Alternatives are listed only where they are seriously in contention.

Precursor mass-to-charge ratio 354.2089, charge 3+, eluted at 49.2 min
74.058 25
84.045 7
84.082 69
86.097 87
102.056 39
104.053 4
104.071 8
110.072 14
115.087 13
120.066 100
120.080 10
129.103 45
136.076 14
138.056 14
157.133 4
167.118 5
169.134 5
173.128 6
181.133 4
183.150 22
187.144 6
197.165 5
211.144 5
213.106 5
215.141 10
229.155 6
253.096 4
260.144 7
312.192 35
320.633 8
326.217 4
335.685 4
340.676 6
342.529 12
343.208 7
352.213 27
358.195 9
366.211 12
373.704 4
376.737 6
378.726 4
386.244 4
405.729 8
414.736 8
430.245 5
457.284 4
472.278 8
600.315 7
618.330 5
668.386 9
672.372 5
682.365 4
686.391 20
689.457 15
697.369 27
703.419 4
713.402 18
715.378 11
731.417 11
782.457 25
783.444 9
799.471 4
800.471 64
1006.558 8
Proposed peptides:
1) KMKETIPLT	99%
PTMs: none; Calculated monoisotopic mass: 1059.5998 Da; Precursor mass error: +4.8 ppm; Explained intensity: 46%; Cleavages seen: 5 of 8; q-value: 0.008; Observed mass: 1059.605 Da; Order not shown by the fragments: K1-M2, K3-T5
Interpreted peaks: Imm-E-H2O 84.045; Imm-K-NH3 84.082; Imm-L/I 86.097; y1-H2O+ 102.056; Imm-M 104.053; y1+ 120.066; y2-H2O+ 215.141; b2+ 260.144; y3-H2O+ 312.192; b6++ 366.211; b7-H2O++ 405.729; b7++ 414.736; int KETI 472.278; b5-H2O+ 600.315; b5+ 618.330; a6+ 703.419; b6-H2O+ 713.402; b6+ 731.417

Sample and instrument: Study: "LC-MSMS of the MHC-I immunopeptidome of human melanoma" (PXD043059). In terms of species, the sample is from Homo sapiens. Sample conditions: extract: MHC class I immunoprecipitated peptides. Measurement was carried out with no protease digestion. Spectra were acquired on orbitrap.